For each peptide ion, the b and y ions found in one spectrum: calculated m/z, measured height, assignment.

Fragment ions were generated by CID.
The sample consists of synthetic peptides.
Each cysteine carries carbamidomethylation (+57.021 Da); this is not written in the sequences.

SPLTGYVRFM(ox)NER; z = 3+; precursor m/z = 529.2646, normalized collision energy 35
1130.541 -> I=0.3 <y8>;
874.478 -> I=0.4 <b8>;
749.877 -> I=2.3 <y12^2+>;
718.377 -> I=1.6 <b7>;
706.337 -> I=3.3 <b12^2+>;
701.351 -> I=69.9 <y11^2+>;
644.809 -> I=100.0 <y10^2+>;
619.309 -> I=2.0 <b6>;
594.285 -> I=56.1 <y9^2+>;
565.774 -> I=9.2 <y8^2+>;
511.277 -> I=5.1 <b9^2+>;
484.243 -> I=8.9 <y7^2+>;
456.245 -> I=2.4 <b5>;
434.708 -> I=3.3 <y6^2+>;
399.224 -> I=10.8 <b4>;
304.162 -> I=0.2 <y2>;
298.176 -> I=8.7 <b3>;
283.124 -> I=0.1 <y4^2+>;
185.092 -> I=5.1 <b2>;
175.119 -> I=1.2 <y1>

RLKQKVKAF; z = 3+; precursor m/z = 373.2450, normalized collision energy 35
848.535 -> I=0.4 <y7>;
753.509 -> I=5.5 <b6>;
720.440 -> I=1.2 <y6>;
654.441 -> I=2.5 <b5>;
592.382 -> I=20.9 <y5>;
526.346 -> I=11.0 <b4>;
481.313 -> I=2.7 <y8^2+>;
476.824 -> I=100.0 <b8^2+>;
464.287 -> I=24.3 <y4>;
441.306 -> I=45.6 <b7^2+>;
424.771 -> I=2.3 <y7^2+>;
398.287 -> I=51.7 <b3>;
377.258 -> I=3.5 <b6^2+>;
365.218 -> I=8.2 <y3>;
360.724 -> I=4.0 <y6^2+>;
327.724 -> I=32.9 <b5^2+>;
296.694 -> I=5.5 <y5^2+>;
270.192 -> I=9.2 <b2>;
263.677 -> I=6.3 <b4^2+>;
237.123 -> I=9.7 <y2>;
232.647 -> I=1.5 <y4^2+>;
199.647 -> I=0.2 <b3^2+>;
183.113 -> I=2.6 <y3^2+>;
166.086 -> I=38.7 <y1>

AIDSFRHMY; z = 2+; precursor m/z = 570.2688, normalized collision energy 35
1068.493 -> I=0.3 <y8>;
958.456 -> I=19.6 <b8>;
955.409 -> I=42.1 <y7>;
840.382 -> I=17.2 <y6>;
827.416 -> I=52.6 <b7>;
753.350 -> I=9.0 <y5>;
690.357 -> I=9.8 <b6>;
606.282 -> I=9.2 <y4>;
534.750 -> I=12.0 <y8^2+>;
534.256 -> I=1.0 <b5>;
479.732 -> I=100.0 <b8^2+>;
478.208 -> I=44.7 <y7^2+>;
450.181 -> I=6.1 <y3>;
420.695 -> I=21.0 <y6^2+>;
414.212 -> I=34.5 <b7^2+>;
387.187 -> I=4.9 <b4>;
377.179 -> I=1.6 <y5^2+>;
313.122 -> I=13.5 <y2>;
303.644 -> I=0.2 <y4^2+>;
300.155 -> I=4.3 <b3>;
185.128 -> I=5.8 <b2>;
182.081 -> I=19.8 <y1>